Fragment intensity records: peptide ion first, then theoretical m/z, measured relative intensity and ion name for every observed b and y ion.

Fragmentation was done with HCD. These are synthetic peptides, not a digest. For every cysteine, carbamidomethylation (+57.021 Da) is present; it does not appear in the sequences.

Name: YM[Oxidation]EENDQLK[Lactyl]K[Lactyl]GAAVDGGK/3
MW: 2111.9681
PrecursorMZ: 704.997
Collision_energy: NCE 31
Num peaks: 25
147.113 62 y1
204.134 2 y2
261.156 32 y3
311.106 12 b2
376.183 35 y4
437.735 4 y9++
440.149 6 b3
475.251 15 y5
537.793 22 y10++
546.288 100 y6
569.191 9 b4
594.335 7 y11++
617.325 19 y7
674.347 72 y8
683.234 6 b5
784.351 4 b12++
798.261 8 b6
837.421 1 y15++
874.463 56 y9
926.320 14 b7
1039.404 3 b8
1074.579 17 y10
1187.663 9 y11
1239.520 1 b9
1315.722 6 y12

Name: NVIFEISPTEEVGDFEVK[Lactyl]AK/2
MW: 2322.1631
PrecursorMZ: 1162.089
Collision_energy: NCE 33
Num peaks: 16
147.113 8 y1
214.119 100 b2
218.150 10 y2
327.203 64 b3
418.266 22 y3
474.271 13 b4
517.334 17 y4
603.314 20 b5
646.377 11 y5
793.445 15 y6
908.472 7 y7
965.494 24 y8
1064.562 12 y9
1193.605 11 y10
1520.748 24 y13
1607.780 27 y14

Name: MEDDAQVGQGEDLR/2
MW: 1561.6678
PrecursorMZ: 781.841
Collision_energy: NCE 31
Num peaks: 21
175.119 48 y1
261.090 19 b2
288.203 27 y2
376.117 20 b3
403.230 8 y3
491.144 12 b4
532.273 4 y4
536.773 1 y10++
562.181 12 b5
589.294 21 y5
594.286 8 y11++
690.240 2 b6
717.353 31 y6
774.374 100 y7
846.330 1 b8
873.442 26 y8
1001.501 29 y9
1072.538 19 y10
1187.565 6 y11
1302.592 13 y12
1431.635 2 y13

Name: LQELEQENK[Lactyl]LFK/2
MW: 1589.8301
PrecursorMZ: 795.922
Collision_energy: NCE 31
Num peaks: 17
147.113 100 y1
242.150 68 b2
294.181 17 y2
371.193 40 b3
407.265 6 y3
484.277 6 b4
592.793 2 b9++
607.381 7 y4
613.319 2 b5
721.424 10 y5
850.467 24 y6
978.525 17 y7
984.463 3 b8
1107.568 21 y8
1220.652 17 y9
1349.695 22 y10
1444.732 1 b11

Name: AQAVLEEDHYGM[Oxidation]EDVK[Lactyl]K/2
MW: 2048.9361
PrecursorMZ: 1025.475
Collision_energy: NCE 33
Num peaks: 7
147.113 17 y1
200.103 76 b2
271.140 100 b3
347.229 86 y2
370.208 33 b4
894.424 25 y7
993.464 35 b9

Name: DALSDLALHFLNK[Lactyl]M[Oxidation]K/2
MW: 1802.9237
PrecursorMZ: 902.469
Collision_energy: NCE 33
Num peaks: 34
147.113 25 y1
187.071 83 b2
294.148 49 y2
300.155 97 b3
387.187 46 b4
494.264 23 y3
502.214 67 b5
503.263 17 y7++
559.805 7 y8++
595.324 10 y9++
608.307 46 y4
615.298 40 b6
651.866 15 y10++
686.336 64 b7
709.379 7 y11++
721.391 56 y5
752.895 22 y12++
755.899 11 b13++
799.420 21 b8
809.437 14 y13++
844.956 8 y14++
868.460 69 y6
936.479 49 b9
1005.519 100 y7
1083.547 46 b10
1118.603 53 y8
1189.640 56 y9
1196.631 31 b11
1302.724 21 y10
1310.674 32 b12
1417.751 14 y11
1504.783 30 y12
1510.790 23 b13
1617.867 4 y13

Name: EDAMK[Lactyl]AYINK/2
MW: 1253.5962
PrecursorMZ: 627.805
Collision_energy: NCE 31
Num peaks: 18
147.113 32 y1
245.077 46 b2
261.156 100 y2
316.114 31 b3
324.139 4 b5++
374.240 41 y3
404.732 11 y6++
470.252 11 y7++
505.771 2 y8++
537.303 47 y4
608.340 89 y5
647.271 5 b5
718.308 2 b6
808.456 64 y6
881.371 1 b7
939.497 24 y7
1010.534 15 y8
1125.561 6 y9

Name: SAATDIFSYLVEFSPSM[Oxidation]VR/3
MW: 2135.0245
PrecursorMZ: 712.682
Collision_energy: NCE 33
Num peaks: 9
159.076 32 b2
175.119 100 y1
230.114 22 b3
303.157 19 y5++
605.308 50 y5
692.340 42 y6
839.408 45 y7
968.451 48 y8
1067.519 17 y9